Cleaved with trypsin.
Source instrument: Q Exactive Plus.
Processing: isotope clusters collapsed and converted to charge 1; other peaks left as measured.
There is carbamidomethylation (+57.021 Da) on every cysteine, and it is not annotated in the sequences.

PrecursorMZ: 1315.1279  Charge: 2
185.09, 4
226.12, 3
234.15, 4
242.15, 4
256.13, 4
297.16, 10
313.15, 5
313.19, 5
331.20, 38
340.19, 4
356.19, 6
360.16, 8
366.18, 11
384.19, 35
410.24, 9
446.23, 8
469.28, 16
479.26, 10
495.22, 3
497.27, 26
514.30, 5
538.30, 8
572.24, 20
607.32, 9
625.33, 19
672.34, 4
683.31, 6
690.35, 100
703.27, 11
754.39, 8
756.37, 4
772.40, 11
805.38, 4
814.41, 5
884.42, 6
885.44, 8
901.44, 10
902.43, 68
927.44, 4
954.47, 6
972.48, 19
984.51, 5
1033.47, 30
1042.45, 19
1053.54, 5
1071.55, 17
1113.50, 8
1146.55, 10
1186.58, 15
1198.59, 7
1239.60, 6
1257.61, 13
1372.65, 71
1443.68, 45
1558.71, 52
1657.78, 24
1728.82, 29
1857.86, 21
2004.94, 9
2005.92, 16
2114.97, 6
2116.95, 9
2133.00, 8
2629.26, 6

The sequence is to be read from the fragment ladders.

The uncharged mass of the precursor at m/z 1315.1279 (2+) is 2628.241 Da.

The y-ion series, read from the C-terminus, with a start of 19.018 (water plus a proton):
y2 234.15: +215.13 = possibly K + S
y3 331.20: +97.05 = P
y4 446.23: +115.03 = D
y6 690.35: +244.12 = possibly F + P, or L/I + M
y7 805.38: +115.03 = D
y8 902.43: +97.05 = P
y9 1033.47: +131.04 = M
y10 1146.55: +113.08 = L/I
y12 1372.65: +226.10 = possibly E + P
y13 1443.68: +71.03 = A
y14 1558.71: +115.03 = D
y15 1657.78: +99.07 = V
y16 1728.82: +71.04 = A
y17 1857.86: +129.04 = E
y18 2004.94: +147.08 = F
y19 2133.00: +128.06 = Q
The gap from the last y ion to the whole peptide (MH+) is 496.25, which corresponds to an unread stretch

Stepping through the b ions from the N-terminus, beginning from a proton (1.007):
b2 185.09: +184.08 = possibly P + S
b3 256.13: +71.04 = A
b4 313.15: +57.02 = G
b5 384.19: +71.04 = A
b6 497.27: +113.08 = L/I
b7 625.33: +128.06 = Q
b8 772.40: +147.07 = F
b9 901.44: +129.04 = E
b10 972.48: +71.04 = A
b11 1071.55: +99.07 = V
b12 1186.58: +115.03 = D
b13 1257.61: +71.03 = A

These singly charged ions give only part of the sequence: <gap 184.08>AGALQFEAVDA<gap 226.10>LMPD<gap 244.12>DP<gap 215.13>. L stands for leucine or isoleucine, which have the same mass.

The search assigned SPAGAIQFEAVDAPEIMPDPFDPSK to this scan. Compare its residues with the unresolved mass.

184.08 Da is SP, whose residues add up to 184.085.
226.10 Da is PE, whose residues add up to 226.095.
244.12 Da is PF, whose residues add up to 244.121.
215.13 Da is SK, whose residues add up to 215.127.
Whole peptide: calculated 2628.242 Da, measured 2628.241.

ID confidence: very high
Peaks accounted for: [(185.09, "b2"), (226.12, "int(PAG)"), (234.15, "y2"), (242.15, "int(IQ)"), (256.13, "b3"), (297.16, "int(PAGA)"), (313.15, "b4"), (313.19, "y3-H2O"), (331.20, "y3"), (340.19, "int(PEI)"), (356.19, "a5"), (360.16, "int(DPF)"), (366.18, "b5-H2O"), (384.19, "b5"), (410.24, "int(PAGAI)"), (446.23, "y4"), (469.28, "a6"), (479.26, "b6-H2O"), (497.27, "b6"), (538.30, "int(PAGAIQ)"), (572.24, "int(PDPFD)"), (607.32, "b7-H2O"), (625.33, "b7"), (672.34, "y6-H2O"), (683.31, "int(PEIMPD)"), (690.35, "y6"), (754.39, "b8-H2O"), (772.40, "b8"), (805.38, "y7"), (884.42, "b9-NH3"), (901.44, "b9"), (902.43, "y8"), (954.47, "b10-H2O"), (972.48, "b10"), (1033.47, "y9"), (1053.54, "b11-H2O"), (1071.55, "b11"), (1146.55, "y10"), (1186.58, "b12"), (1239.60, "b13-H2O"), (1257.61, "b13"), (1372.65, "y12"), (1443.68, "y13"), (1558.71, "y14"), (1657.78, "y15"), (1728.82, "y16"), (1857.86, "y17"), (2004.94, "y18"), (2114.97, "y19-H2O"), (2133.00, "y19"), (2629.26, "precursor")]